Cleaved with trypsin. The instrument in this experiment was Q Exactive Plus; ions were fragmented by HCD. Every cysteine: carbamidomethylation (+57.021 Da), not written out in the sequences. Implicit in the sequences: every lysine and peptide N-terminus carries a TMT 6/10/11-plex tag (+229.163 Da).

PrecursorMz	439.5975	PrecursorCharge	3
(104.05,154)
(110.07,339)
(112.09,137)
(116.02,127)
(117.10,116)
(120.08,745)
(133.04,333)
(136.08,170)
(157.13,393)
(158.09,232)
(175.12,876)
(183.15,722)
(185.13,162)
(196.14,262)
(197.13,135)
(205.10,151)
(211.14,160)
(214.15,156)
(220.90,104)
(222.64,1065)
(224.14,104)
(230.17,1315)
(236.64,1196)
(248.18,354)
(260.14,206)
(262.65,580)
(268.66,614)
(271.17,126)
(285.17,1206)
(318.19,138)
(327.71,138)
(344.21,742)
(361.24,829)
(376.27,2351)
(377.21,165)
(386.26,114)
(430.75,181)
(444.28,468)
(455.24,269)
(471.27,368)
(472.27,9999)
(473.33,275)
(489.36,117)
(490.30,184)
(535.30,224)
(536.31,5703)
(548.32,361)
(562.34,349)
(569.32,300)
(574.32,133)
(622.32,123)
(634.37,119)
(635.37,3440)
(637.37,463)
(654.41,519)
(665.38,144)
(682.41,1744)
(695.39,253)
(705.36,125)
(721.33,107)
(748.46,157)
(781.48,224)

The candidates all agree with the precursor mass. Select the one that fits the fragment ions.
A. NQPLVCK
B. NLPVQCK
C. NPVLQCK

NQPLVCK, labeled A. Matched b and y ions: 11 for A, 6 for B and 5 for C.

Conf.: near certain, 99%
Matched peaks: {"Imm-C(cam)": 133.04, "PL-CO internal": 183.15, "PL internal": 211.14, "cleaved tag": 230.17, "y2-NH3++": 260.14, "y2++": 268.66, "y3++": 318.19, "b1+": 344.21, "y1+": 376.27, "a2+": 444.28, "b2-NH3+": 455.24, "b2+": 472.27, "y2+": 536.31, "b3+": 569.32, "y3+": 635.37, "a4+": 654.41, "b4-NH3+": 665.38, "b4+": 682.41, "y4+": 748.46, "b5+": 781.48}